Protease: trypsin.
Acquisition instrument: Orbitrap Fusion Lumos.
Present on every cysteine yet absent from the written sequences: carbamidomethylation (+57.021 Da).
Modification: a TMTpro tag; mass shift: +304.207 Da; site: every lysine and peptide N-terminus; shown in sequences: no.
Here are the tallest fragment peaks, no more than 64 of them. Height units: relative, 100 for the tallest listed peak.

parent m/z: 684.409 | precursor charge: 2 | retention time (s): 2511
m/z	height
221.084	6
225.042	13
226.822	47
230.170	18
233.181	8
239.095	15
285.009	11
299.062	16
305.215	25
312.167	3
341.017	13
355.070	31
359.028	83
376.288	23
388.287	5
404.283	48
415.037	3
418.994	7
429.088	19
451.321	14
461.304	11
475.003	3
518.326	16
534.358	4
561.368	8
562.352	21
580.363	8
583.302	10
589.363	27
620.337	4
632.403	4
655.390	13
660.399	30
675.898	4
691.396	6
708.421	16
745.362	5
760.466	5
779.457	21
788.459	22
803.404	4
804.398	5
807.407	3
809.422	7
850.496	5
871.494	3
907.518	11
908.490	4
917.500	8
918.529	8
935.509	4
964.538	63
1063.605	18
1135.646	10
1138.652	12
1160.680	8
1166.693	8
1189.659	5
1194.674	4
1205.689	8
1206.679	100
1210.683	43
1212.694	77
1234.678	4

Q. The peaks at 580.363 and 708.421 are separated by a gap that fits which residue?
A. Observed difference: 128.058. Matching residue: glutamine (Q). Residue mass: 128.059.

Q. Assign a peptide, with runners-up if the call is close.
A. VGGAAQT[Formyl]K
Match probability: 0.90

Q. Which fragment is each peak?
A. 964.538 y7, 404.283 b1, 660.399 b5, 589.363 b4, 305.215 cleaved tag, 376.288 a1, 788.459 b6, 779.457 y4, 562.352 y2-H2O, 708.421 y3, 518.326 b3, 451.321 y1, 461.304 b2, 907.518 y6, 561.368 a4, 580.363 y2, 917.500 b7, 691.396 y3-NH3, 760.466 a6, 850.496 y5, 675.898 p-NH3²⁺, 632.403 a5

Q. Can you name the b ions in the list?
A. b1, b2, b3, b4, b5, b6 and b7.

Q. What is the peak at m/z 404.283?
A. m/z 404.283 is b1: the first residue (V), charge 1+.